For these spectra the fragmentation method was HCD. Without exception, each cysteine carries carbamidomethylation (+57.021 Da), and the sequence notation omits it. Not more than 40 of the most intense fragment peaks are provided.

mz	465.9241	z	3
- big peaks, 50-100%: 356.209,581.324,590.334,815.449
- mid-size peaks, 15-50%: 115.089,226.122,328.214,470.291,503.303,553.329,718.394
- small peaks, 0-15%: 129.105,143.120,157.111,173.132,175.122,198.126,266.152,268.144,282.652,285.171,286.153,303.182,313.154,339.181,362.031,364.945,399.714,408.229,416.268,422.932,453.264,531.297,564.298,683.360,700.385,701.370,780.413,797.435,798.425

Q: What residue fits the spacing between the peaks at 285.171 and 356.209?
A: The distance between the peaks is 71.038, which fits the residue mass of alanine (A), 71.037.

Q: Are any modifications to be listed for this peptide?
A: No, nothing to report.

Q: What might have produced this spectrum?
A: RQAPQPQSSLQR
Est. probability: 0.99
Other contenders: none close

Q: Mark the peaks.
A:
y1-H2O+	157.11
y1+	175.12
int(PQ-CO)	198.13
int(PQ)	226.12
b2-NH3+	268.14
b5-NH3++	282.65
b2+	285.17
y2-NH3+	286.15
y2+	303.18
int(PQS)	313.15
a3+	328.21
b3-NH3+	339.18
b3+	356.21
y7-NH3++	399.71
y7++	408.23
y3+	416.27
b4+	453.26
y4+	503.30
a5+	553.33
b5-NH3+	564.30
b5+	581.32
y5+	590.33
y6-H2O+	700.39
y6-NH3+	701.37
y6+	718.39
y7-H2O+	797.44
y7-NH3+	798.43
y7+	815.45

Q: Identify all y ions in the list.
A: y1, y2, y3, y4, y5, y6 and y7.

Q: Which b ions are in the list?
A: b2, b3, b4 and b5.

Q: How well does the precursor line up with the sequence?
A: The deviation from the calculated m/z of 465.9199 is +9.0 ppm.